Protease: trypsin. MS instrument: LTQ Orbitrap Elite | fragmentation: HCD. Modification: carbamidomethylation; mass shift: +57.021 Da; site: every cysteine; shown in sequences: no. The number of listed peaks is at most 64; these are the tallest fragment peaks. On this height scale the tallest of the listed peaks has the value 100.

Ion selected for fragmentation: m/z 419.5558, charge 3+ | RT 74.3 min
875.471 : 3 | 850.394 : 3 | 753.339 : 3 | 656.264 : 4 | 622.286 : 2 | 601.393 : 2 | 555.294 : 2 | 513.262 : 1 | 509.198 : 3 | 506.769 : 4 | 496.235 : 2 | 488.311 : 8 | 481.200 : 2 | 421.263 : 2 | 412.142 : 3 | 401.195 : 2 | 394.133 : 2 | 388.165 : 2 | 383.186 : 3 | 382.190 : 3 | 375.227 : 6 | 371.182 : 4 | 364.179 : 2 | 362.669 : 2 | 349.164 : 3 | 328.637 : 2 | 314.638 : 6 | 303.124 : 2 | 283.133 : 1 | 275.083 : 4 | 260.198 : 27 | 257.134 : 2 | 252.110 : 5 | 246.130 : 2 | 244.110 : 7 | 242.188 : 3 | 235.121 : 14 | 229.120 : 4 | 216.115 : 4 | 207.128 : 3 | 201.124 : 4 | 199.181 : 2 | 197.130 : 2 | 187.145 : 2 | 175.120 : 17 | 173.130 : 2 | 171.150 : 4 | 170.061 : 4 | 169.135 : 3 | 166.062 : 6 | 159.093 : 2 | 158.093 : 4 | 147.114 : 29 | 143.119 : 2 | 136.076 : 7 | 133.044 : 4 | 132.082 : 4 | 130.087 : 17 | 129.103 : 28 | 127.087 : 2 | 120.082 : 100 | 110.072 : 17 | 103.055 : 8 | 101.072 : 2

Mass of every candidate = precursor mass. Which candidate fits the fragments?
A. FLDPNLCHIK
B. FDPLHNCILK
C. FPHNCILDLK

Option C.

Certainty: 0.99
Fragment ions: 147.114: y1; 260.198: y2; 375.227: y3; 488.311: y4; 601.393: y5; 875.471: y7; 506.769: y8^2; 555.294: y9^2; 382.190: b3; 496.235: b4; 656.264: b5; 328.637: b5^2; 129.103: y1-H2O; 130.087: y1-NH3; 242.188: y2-H2O; 364.179: b3-H2O; 201.124: internal-LD-CO; 229.120: internal-LD; 235.121: internal-PH; 252.110: internal-HN; 275.083: internal-NC; 349.164: internal-PHN; 388.165: internal-NCI; 412.142: internal-HNC; 509.198: internal-PHNC; 110.072: H immonium; 120.082: F immonium; 133.044: C(cam) immonium